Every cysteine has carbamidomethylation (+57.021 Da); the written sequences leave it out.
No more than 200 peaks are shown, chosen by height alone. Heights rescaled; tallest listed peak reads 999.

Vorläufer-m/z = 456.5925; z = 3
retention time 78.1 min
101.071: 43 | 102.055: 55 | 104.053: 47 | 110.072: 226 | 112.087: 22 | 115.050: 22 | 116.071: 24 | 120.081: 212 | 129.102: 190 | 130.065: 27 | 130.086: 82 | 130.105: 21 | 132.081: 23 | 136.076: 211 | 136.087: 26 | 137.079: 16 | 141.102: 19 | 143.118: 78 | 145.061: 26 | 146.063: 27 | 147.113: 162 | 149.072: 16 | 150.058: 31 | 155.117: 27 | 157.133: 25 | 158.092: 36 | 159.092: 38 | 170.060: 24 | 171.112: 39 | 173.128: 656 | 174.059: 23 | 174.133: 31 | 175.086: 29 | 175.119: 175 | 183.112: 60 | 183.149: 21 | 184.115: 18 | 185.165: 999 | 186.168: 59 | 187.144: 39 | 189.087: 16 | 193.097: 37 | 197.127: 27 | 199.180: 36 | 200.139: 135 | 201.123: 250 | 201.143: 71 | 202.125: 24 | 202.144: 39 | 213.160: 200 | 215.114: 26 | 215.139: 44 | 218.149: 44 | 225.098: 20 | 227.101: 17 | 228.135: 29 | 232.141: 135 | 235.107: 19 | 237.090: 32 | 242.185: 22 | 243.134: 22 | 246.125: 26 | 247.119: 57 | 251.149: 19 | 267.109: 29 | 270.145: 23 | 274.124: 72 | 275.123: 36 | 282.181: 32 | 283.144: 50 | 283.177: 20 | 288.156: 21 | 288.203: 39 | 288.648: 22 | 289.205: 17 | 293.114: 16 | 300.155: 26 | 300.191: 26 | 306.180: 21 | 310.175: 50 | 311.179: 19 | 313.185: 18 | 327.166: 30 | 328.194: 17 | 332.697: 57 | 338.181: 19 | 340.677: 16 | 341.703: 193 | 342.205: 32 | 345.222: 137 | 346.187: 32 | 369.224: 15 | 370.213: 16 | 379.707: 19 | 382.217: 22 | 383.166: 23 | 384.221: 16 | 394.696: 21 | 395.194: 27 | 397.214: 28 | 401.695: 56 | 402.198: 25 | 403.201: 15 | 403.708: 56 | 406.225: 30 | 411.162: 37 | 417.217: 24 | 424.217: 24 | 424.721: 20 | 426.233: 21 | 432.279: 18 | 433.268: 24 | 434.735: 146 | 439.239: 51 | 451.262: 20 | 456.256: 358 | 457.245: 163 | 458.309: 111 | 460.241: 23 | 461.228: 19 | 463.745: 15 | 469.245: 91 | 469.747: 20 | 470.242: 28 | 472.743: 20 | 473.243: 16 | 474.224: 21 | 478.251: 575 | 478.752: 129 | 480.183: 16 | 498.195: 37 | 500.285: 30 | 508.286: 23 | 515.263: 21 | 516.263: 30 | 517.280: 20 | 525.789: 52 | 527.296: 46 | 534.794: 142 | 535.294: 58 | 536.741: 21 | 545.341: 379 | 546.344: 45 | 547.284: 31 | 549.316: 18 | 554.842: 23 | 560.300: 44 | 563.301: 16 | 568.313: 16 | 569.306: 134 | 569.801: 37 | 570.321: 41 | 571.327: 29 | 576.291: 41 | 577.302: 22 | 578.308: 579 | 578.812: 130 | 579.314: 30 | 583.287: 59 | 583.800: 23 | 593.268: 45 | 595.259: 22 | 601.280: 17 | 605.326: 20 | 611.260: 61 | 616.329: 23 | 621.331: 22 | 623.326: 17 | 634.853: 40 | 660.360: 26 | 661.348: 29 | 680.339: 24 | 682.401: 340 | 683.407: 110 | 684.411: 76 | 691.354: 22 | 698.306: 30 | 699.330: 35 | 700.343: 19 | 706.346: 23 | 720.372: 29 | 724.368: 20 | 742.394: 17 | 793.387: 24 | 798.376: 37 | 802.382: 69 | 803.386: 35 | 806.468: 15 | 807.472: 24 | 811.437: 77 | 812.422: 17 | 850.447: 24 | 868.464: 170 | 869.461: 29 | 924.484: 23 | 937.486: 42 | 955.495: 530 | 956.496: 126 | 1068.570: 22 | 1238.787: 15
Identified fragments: 185.165 a(2), 173.128 IS-CO internal, 578.308 y(11) 2+, 478.251 y(9) 2+, 955.495 y(9), 545.341 y(5), 682.401 y(6), 201.123 IS internal, 110.072 H immonium, 213.160 b(2), 341.703 y(6) 2+, 175.119 y(1), 868.464 y(8), 434.735 y(8) 2+, 534.794 y(10) 2+, 345.222 y(3), 232.141 y(2), 569.306 y(11)-H2O 2+, 578.812 y(11) 2+ iso1, 478.752 y(9) 2+ iso1, 956.496 y(9) iso1, 458.309 y(4), 683.407 y(6) iso1, 469.245 y(9)-H2O 2+, 143.118 IG-CO internal, 811.437 y(7), 684.411 y(6) iso2, 183.112 IS-H2O internal, 186.168 a(2) iso1, 535.294 y(10) 2+ iso1, 332.697 y(6)-H2O 2+, 102.055 E immonium, 525.789 y(10)-H2O 2+, 546.344 y(5) iso1, 937.486 y(9)-H2O, 634.853 y(12) 2+, 171.112 IG internal, 411.162 SGEH internal, 158.092 y(1)-NH3, 282.181 b(3)-H2O, 342.205 y(6) 2+ iso1, 174.133 IS-CO internal iso1, 579.314 y(11) 2+ iso2, 406.225 y(7) 2+, 267.109 EH internal, 869.461 y(8) iso1, 145.061 SG internal, 215.114 y(2)-NH3, 300.191 b(3), 850.447 y(8)-H2O, 202.125 IS internal iso1, 270.145 SLS-H2O internal, 1068.570 y(10), 112.087 R-NH3 immonium, 288.156 SLS internal, 225.098 HS internal, 469.747 y(9)-H2O 2+ iso1, 338.181 HSI internal, 184.115 IS-H2O internal iso1, 328.194 y(3)-NH3
Likeliest peptide: VISLSGEHSIIGR (99%)
Elemental formula: C59H102N18O19; Error: -0.9 ppm; Share of listed intensity explained: 61%; Bond coverage: 12 of 12; Species: Mus musculus; Residues the ladder does not order: none

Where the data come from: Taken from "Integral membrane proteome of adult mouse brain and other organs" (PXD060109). The sample was prepared from Mus musculus. The sample: genotype: wild type; material: forebrain; extract: integral membrane fraction (carbonate-extracted); time: adult. The peptides result from digestion with trypsin.